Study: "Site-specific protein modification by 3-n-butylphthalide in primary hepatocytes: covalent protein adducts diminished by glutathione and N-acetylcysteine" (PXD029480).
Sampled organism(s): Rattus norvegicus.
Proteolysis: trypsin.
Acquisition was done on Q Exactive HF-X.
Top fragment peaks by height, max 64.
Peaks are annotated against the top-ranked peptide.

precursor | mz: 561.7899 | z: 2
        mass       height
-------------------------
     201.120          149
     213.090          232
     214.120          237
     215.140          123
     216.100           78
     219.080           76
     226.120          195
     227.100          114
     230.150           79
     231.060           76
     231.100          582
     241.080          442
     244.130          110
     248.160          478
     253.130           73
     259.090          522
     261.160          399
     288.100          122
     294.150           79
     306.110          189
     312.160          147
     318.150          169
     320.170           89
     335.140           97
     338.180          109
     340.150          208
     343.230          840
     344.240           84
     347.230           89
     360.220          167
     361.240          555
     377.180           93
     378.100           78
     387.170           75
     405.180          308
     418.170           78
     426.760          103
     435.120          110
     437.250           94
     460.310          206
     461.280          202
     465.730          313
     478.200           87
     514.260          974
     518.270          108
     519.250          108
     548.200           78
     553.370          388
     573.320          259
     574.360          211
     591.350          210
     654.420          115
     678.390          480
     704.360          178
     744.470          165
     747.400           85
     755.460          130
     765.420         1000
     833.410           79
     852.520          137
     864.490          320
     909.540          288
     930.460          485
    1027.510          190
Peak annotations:
| m/z | ion |
|---|---|
| 248.160 | y2 +TK |
| 361.240 | y3 +L |
| 460.310 | y4 +V |
| 591.350 | y5 +M |
| 678.390 | y6 +S |
| 765.420 | y7 +S |
| 864.490 | y8 +V |
| 259.090 | b2 +EE |
| 230.150 | y2-H2O |
| 343.230 | y3-H2O |
| 747.400 | y7-H2O |
| 241.080 | b2-H2O |
| 340.150 | b3-H2O |
| 231.100 | a2 |
| 215.140 | LT internal |
| 219.080 | SM internal |
| 288.100 | SSM-H2O internal |
| 306.110 | SSM internal |
| 405.180 | VSSM internal |
Possible sequences:
#1 EEVSSMVLTK (prob. 99%)
Modifications: none | Cleavages seen: 7 of 9 | Measured neutral mass: 1121.565 Da | Termini: one end was not made by the enzyme